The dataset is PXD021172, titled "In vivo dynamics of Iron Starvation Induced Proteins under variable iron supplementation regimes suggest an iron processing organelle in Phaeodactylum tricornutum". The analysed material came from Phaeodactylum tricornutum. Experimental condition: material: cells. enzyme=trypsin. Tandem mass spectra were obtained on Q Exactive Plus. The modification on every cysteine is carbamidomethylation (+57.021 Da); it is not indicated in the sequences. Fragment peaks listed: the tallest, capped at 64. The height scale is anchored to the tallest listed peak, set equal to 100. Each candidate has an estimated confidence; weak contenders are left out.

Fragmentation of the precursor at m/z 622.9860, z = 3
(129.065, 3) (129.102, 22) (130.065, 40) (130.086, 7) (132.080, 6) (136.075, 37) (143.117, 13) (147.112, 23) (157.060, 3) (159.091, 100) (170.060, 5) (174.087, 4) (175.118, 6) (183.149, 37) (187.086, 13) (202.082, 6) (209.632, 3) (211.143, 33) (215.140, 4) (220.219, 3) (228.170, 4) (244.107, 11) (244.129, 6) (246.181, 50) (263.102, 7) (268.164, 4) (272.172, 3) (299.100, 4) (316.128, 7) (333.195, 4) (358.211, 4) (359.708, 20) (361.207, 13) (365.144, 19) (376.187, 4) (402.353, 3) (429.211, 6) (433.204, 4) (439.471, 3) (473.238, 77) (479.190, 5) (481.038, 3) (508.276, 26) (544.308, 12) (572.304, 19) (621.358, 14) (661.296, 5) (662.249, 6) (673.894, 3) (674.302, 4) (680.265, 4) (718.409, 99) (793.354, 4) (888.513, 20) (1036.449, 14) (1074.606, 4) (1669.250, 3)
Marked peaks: 147.112: y1 | 246.181: y2 | 361.207: y3 | 508.276: y4 | 621.358: y5 | 718.409: y6 | 359.708: y6++ | 888.513: y8 | 202.082: b2 | 365.144: b3 | 680.265: b5 | 793.354: b6 | 1036.449: b8 | 129.102: y1-H2O | 130.086: y1-NH3 | 228.170: y2-H2O | 662.249: b5-H2O | 174.087: a2 | 183.149: int. LP-CO | 211.143: int. LP | 244.107: int. WG | 263.102: int. FD | 268.164: int. GLP | 316.128: int. WE | 358.211: int. PLF | 376.187: int. LFD | 429.211: int. WEL | 473.238: int. PLFD | 479.190: int. YWE | 572.304: int. PLFDV | 136.075: Imm-Y | 159.091: Imm-W
Proposed peptide: NSYWELWGLPLFDVK
How sure: almost certain, 99%
Calculated monoisotopic mass: 1865.9352 Da
Share of listed intensity explained: 82%
Protein's organism: Phaeodactylum tricornutum
Precursor neutral mass: 1865.936 Da
Stretches of unproven order: N1-S2, W4-E5